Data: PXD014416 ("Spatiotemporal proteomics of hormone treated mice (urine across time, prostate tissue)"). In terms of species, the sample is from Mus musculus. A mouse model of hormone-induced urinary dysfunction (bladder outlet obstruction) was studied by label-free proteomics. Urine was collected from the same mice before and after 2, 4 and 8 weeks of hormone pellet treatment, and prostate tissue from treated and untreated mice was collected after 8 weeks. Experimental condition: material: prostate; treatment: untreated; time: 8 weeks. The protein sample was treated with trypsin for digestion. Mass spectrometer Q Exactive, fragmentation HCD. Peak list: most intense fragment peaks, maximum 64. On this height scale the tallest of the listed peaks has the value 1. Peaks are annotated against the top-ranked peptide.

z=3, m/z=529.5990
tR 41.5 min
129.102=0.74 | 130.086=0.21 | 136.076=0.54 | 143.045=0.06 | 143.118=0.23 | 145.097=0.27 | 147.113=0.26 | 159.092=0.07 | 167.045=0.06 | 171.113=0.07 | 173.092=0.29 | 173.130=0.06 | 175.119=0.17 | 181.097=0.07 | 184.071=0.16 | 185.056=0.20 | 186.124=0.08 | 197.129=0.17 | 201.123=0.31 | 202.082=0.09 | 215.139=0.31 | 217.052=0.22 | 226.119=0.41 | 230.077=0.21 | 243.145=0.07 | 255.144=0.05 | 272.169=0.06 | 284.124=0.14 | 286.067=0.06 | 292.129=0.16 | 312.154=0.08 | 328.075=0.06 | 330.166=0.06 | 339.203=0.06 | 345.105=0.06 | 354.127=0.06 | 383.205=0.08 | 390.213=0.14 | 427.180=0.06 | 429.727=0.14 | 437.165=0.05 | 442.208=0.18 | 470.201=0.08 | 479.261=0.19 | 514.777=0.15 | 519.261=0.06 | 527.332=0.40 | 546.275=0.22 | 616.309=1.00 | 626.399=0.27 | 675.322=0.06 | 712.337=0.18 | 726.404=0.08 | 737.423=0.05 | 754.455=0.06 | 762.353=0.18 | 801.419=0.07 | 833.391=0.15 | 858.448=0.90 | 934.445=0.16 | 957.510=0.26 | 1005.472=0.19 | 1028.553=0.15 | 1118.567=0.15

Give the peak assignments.
129.102 y1-H2O | 130.086 y1-NH3 | 147.113 y1 | 159.092 imm W | 202.082 a2 | 230.077 b2 | 243.145 GGK internal | 284.124 PEG internal | 312.154 DLT-H2O internal | 328.075 b3-NH3 | 330.166 DLT internal | 345.105 b3 | 390.213 y3 | 429.727 y8²⁺ | 470.201 PEGW internal | 479.261 y9²⁺ | 514.777 y10²⁺ | 519.261 y4 | 616.309 y5 | 801.419 y7 | 858.448 y8 | 957.510 y9 | 1028.553 y10

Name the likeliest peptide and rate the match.
NDDLTAVGGKPEGWK (99%)

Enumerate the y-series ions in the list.
y1, y3, y4, y5, y7, y8, y9 and y10.

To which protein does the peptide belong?
Mucin-2 (Fcgbp, E9Q9C6), residues 1799 to 1813; it is shared, with other genes numbering 1.

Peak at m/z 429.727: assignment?
The ion at m/z 429.727 is y8²⁺, corresponding to the last 8 residues (GGKPEGWK), charge 2+.

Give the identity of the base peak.
The annotation at m/z 616.309 is y5, which stands for the last 5 residues (PEGWK), charge 1+.